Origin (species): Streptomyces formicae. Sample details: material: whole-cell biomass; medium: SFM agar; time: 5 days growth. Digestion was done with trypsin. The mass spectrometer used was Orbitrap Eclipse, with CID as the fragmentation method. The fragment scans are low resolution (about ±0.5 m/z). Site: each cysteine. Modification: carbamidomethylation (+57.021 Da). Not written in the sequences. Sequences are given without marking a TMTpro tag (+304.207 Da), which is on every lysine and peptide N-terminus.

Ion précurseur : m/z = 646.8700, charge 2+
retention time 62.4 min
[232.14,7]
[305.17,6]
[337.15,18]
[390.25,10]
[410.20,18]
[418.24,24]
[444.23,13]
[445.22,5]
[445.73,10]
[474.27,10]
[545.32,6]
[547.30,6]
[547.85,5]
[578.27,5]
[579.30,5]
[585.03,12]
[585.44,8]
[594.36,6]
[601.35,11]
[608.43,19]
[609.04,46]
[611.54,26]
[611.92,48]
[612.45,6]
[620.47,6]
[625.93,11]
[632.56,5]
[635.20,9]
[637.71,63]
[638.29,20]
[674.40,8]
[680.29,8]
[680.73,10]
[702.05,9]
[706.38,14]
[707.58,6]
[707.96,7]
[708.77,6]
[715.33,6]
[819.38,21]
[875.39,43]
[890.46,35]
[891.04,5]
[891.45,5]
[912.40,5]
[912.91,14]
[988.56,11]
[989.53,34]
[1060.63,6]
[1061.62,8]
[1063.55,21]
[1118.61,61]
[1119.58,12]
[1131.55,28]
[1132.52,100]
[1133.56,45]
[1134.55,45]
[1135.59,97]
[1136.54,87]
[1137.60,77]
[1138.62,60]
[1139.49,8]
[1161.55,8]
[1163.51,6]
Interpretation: LCQLAVER [very strong]
Chemical formula: C49[13C]7H98N14[15N]2O16S; Theoretical neutral mass: 1291.7243 Da; Precursor mass error: +0.9 ppm; Matched intensity: 25%; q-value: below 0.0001; Taxon: Streptomyces formicae
Assigned peaks: 390.25 a1 | 418.24 b1 | 474.27 y4 | 578.27 b2 | 637.71 prec-H2O 2+ | 706.38 b3 | 715.33 y6 | 819.38 b4 | 875.39 y7 | 890.46 b5 | 989.53 b6 | 1118.61 b7 | 1119.58 b7 13C